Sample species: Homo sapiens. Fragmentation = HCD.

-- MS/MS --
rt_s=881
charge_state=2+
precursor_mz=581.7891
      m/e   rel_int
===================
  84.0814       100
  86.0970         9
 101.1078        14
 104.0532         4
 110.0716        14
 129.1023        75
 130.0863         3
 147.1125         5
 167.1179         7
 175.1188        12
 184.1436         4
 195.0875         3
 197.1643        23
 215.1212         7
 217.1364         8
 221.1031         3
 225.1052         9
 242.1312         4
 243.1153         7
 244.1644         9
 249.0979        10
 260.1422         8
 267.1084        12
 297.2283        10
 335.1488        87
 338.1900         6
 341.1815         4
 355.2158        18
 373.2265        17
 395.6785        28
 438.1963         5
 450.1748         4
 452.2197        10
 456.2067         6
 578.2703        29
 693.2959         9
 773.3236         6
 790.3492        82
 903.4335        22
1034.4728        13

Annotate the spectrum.
- y1+ +R, 175.1188
- y2+ +C[Carbamidomethyl], 335.1488
- y3+ +D, 450.1748
- y4+ +K, 578.2703
- y5+ +D, 693.2959
- y6+ +P, 790.3492
- y6++, 395.6785
- y7+ +L, 903.4335
- y7++, 452.2197
- y8+ +M, 1034.4728
- b2+ +KM, 260.1422
- b3+ +L, 373.2265
- y6-NH3+, 773.3236
- b2-H2O+, 242.1312
- b2-NH3+, 243.1153
- b3-H2O+, 355.2158
- a1+, 101.1078
- int(PDK), 341.1815
- int(PDKD), 456.2067
- imm K-NH3, 84.0814
- imm L/I, 86.0970
- imm M, 104.0532

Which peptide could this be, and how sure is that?
KMLPDKDC[Carbamidomethyl]R
Estimated confidence: near certain, 99%

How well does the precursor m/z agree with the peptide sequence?
From the calculated m/z, 581.7890, an error of +0.2 ppm follows.

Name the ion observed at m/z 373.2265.
The peak at m/z 373.2265 is the ion b3+, which here means the first 3 residues (KML), charge 1+.

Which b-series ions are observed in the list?
b2 and b3.